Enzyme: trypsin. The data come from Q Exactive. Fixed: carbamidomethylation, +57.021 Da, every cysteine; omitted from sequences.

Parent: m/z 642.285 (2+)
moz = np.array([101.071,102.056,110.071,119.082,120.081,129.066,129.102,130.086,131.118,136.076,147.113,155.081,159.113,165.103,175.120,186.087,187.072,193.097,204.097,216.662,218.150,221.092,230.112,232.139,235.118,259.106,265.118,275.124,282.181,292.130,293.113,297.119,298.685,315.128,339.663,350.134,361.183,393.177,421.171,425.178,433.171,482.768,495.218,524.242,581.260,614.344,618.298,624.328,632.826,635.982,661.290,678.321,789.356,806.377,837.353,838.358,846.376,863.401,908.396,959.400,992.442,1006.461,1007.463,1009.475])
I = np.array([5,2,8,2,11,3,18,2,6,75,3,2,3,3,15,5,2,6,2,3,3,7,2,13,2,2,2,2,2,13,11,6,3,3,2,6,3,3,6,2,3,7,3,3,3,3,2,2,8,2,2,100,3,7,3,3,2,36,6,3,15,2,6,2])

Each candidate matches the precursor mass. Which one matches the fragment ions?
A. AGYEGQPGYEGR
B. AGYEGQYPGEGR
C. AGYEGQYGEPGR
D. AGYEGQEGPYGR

A = AGYEGQPGYEGR. A count of matched b and y ions gives 13 for A, 11 for B, 10 for C and 10 for D.

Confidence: 99%
Fragment matches:
  101.07 a2
  102.06 imm E
  129.07 b2
  136.08 imm Y
  155.08 int. PG
  175.12 y1
  186.09 int. GQ
  187.07 int. EG
  193.10 int. GY-CO
  221.09 int. GY
  232.14 y2
  265.12 int. YE-CO
  292.13 b3
  293.11 int. YE
  297.12 int. EGQ-H2O
  315.13 int. EGQ
  339.66 y6++
  350.13 int. GYE
  361.18 y3
  393.18 a4
  421.17 b4
  524.24 y4
  581.26 y5
  661.29 y6-NH3
  678.32 y6
  789.36 y7-NH3
  806.38 y7
  846.38 y8-NH3
  863.40 y8
  992.44 y9